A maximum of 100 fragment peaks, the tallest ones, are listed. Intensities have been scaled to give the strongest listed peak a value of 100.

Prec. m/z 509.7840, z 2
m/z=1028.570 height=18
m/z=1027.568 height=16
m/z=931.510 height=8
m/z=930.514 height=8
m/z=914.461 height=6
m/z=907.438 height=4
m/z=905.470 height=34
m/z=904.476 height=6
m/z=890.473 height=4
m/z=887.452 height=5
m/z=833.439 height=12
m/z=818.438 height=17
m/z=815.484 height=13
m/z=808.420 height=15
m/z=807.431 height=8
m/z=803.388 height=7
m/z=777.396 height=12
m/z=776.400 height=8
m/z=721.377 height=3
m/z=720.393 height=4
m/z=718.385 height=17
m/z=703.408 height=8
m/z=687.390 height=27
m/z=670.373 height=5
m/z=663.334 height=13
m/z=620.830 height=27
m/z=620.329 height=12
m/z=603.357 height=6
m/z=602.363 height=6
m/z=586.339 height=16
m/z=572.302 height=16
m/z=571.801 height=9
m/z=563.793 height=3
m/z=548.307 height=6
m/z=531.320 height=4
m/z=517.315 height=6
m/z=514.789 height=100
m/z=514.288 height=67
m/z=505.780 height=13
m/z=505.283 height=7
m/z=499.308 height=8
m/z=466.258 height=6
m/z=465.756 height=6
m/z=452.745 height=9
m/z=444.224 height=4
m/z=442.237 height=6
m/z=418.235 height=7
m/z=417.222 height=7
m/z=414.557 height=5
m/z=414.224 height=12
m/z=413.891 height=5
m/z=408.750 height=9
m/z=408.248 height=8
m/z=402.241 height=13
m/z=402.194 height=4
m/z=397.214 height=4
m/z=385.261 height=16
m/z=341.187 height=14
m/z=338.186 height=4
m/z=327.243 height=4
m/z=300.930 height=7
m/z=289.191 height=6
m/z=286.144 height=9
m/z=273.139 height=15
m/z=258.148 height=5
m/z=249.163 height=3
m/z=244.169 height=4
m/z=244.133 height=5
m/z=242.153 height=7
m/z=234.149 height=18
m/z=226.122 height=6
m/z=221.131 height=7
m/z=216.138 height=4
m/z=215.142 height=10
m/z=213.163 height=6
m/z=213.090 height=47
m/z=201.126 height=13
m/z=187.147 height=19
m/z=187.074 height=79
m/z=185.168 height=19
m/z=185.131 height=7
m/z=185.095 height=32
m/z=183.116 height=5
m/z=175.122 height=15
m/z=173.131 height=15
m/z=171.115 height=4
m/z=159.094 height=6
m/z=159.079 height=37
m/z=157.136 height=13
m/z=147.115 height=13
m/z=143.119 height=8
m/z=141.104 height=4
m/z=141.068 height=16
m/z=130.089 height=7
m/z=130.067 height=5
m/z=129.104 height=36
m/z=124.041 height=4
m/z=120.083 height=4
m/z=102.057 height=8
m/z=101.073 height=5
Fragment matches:
| m/z | ion |
|---|---|
| 102.057 | immonium E |
| 129.104 | y1-H2O |
| 130.089 | y1-NH3 |
| 147.115 | y1 |
| 173.131 | a2 |
| 183.116 | b2-H2O |
| 201.126 | b2 |
| 289.191 | y3 |
| 418.235 | y4 |
| 531.320 | y5 |
| 602.363 | y6 |
| 703.408 | y7 |
| 818.438 | y8 |
| 887.452 | y9-H2O |
| 905.470 | y9 |
Proposed sequence: ISDTAIEAAK
Certainty: confident, 99%
Mods: none | Elemental formula: C43H75N11O17 | Error: +18.8 ppm | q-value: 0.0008 | From protein: DNA topoisomerase 1 (topA, A0A1D2KVS2) | Observed mass: 1017.553 Da | Order not fixed by the main ion series: none
Another precursor seems to contribute: GEVPDPDKTSNPIR [z=3] - y1 175.122, b2 187.074, b3 286.144, y3 385.261, y4 499.308, y5 586.339, y6 687.390, y7 815.484, y8 930.514, y9 1027.568

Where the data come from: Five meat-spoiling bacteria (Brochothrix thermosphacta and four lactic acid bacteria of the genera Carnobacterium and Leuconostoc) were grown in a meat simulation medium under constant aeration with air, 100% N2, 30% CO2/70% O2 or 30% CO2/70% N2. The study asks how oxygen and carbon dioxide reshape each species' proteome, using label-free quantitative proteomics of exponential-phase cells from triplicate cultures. Experimental condition: material: bacterial cells; medium: meat simulation medium; time: exponential growth phase. Cleaved with trypsin. MS2 spectra: HCD, acquired on Q Exactive HF-X.